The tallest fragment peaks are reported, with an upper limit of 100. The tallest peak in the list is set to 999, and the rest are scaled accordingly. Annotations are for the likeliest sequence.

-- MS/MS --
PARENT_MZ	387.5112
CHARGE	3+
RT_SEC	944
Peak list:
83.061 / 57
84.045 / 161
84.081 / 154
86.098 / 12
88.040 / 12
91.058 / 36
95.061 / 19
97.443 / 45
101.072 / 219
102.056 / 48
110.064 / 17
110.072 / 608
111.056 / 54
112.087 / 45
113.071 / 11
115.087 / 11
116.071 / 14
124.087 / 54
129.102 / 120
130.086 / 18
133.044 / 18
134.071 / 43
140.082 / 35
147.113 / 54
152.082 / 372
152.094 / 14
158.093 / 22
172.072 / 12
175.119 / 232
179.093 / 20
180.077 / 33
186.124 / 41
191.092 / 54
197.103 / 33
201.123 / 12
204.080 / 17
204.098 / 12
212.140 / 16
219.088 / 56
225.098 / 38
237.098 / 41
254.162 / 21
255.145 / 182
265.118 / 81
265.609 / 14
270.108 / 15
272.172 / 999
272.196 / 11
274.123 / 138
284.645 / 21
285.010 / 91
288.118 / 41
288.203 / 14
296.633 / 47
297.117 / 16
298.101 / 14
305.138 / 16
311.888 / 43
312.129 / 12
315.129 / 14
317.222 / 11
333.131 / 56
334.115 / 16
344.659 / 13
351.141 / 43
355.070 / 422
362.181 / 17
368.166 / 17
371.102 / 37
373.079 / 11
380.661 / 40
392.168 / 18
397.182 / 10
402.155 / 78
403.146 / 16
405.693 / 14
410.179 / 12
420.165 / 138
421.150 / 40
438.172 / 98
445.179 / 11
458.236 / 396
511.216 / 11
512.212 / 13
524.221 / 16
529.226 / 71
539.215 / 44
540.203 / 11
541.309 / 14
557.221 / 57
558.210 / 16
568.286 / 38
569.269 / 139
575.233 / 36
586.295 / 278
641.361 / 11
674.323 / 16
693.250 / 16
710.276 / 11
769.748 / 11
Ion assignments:
- y1 +R, 175.119
- y2 +P, 272.172
- y4 +GE, 458.236
- y5 +Q, 586.295
- y6^2 +H, 362.181
- y7^2 +S, 405.693
- b1 +[Acetyl]-H, 180.077
- b2 +G, 237.098
- b3 +N, 351.141
- b4 +S, 438.172
- b5 +H, 575.233
- b5^2, 288.118
- b7^2 +QG, 380.661
- b8^2 +E, 445.179
- y1-NH3, 158.093
- y2-H2O, 254.162
- y2-NH3, 255.145
- y5-H2O, 568.286
- y5-NH3, 569.269
- y5-H2O^2, 284.645
- y7-NH3^2, 397.182
- b2-H2O, 219.088
- b3-H2O, 333.131
- b3-NH3, 334.115
- b4-H2O, 420.165
- b4-NH3, 421.150
- b5-H2O, 557.221
- b5-NH3, 558.210
- a1, 152.082
- a4, 410.179
- GN internal, 172.072
- SH-CO internal, 197.103
- SH internal, 225.098
- QGE-H2O internal, 297.117
- QGE internal, 315.129
- immonium E-H2O, 84.045
- immonium Q, 101.072
- immonium E, 102.056
- immonium H, 110.072
- immonium R-NH3, 112.087
Putative peptide: [Acetyl]-HGNSHQGEPR, 90%
Elemental formula: C46H69N19O17 | Calculated mass: 1159.5119 Da | Precursor error: -0.1 ppm | Share of listed intensity explained: 67% | Bonds covered: 9 of 9 | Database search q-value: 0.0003 | Protein: Keratin, type I cytoskeletal 10 (KRT10, P13645) | Residues: 185-194 | Measured neutral mass: 1159.512 Da | Order taken from the database: none

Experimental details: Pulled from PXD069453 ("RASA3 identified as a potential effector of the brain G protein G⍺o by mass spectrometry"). Derived from Mus musculus. The sample: material: whole brain lysate immunoprecipitate; treatment: anti-Gαo IP, GDP; dose: 100 µM nucleotide; extract: gel plug in-gel tryptic digest. The digest was prepared with trypsin. Acquisition details: instrument Q Exactive Plus, fragmentation HCD.